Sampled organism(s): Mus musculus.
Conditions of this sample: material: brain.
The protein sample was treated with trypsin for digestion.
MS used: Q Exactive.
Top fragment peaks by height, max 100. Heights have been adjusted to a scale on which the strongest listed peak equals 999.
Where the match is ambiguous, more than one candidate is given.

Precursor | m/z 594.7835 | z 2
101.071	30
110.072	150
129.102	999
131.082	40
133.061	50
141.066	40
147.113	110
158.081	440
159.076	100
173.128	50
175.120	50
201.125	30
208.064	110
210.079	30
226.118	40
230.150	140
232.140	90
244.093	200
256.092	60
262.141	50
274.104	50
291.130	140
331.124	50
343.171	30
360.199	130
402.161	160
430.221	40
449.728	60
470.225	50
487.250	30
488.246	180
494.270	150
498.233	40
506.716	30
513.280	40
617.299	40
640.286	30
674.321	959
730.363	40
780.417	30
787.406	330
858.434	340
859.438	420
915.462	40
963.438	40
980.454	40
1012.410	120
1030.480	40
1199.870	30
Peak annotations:
101.071: immonium Q
131.082: a2
141.066: b2-H2O
159.076: b2
175.120: y1
232.140: y2
256.092: b3-H2O
274.104: b3
331.124: internal SDQ
343.171: y3-NH3
360.199: y3
402.161: b4
617.299: y5
674.321: y6
787.406: y7
915.462: y8
1030.480: y9
Plausible peptides:
1) ASDQLGEQQGR [very strong, 99%]
Mods: none
Molecular formula: C46H77N17O20
Calculated monoisotopic mass: 1187.5531 Da
Matched intensity: 35%
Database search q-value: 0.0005
Protein's organism: Mus musculus
Stretches of unproven order: A1-S2, E7-Q8